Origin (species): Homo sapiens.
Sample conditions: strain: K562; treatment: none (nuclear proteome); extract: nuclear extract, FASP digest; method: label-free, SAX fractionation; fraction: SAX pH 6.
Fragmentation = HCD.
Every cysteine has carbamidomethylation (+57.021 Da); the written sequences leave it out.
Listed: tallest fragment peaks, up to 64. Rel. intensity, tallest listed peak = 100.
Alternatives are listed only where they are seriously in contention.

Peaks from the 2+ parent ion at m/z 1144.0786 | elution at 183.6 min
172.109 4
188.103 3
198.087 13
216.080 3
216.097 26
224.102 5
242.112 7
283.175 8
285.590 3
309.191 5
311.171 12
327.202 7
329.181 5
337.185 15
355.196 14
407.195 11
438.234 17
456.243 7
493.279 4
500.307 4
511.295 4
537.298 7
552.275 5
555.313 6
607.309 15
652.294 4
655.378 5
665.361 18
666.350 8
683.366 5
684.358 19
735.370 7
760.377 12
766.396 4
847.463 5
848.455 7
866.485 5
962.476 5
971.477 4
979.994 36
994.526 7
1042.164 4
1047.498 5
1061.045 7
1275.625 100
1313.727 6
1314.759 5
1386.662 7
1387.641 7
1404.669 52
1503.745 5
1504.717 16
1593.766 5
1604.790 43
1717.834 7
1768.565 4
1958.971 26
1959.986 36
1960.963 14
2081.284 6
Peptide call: GGTLPGSITVEPSENLQSLMEK
Match confidence: high
PTMs: none | Theoretical neutral mass: 2286.1413 Da | From protein: Chromosome-associated kinesin KIF4A (KIF4A, O95239) | Location: 370-391 | Taxon: Homo sapiens | Measured neutral mass: 2286.143 Da | Order taken from the database: G1-T3, P5-I8, P12-N15, S18-L19, M20-K22
Fragment matches:
188.103 a3
198.087 b3-H2O
216.097 b3
224.102 internal PGS-H2O
242.112 internal PGS
311.171 b4-H2O
329.181 b4
355.196 internal LPGS
407.195 y3
456.243 internal PGSIT
552.275 b7-H2O
555.313 internal PGSITV
607.309 y5
655.378 a8
665.361 b8-H2O
683.366 b8
735.370 y6
766.396 b9-H2O
848.455 y7
971.477 y18-NH3++
979.994 y18++
994.526 b11-H2O
1275.625 y11
1386.662 y12-H2O
1387.641 y12-NH3
1404.669 y12
1503.745 y13
1604.790 y14
1958.971 y18
1959.986 y18 isotope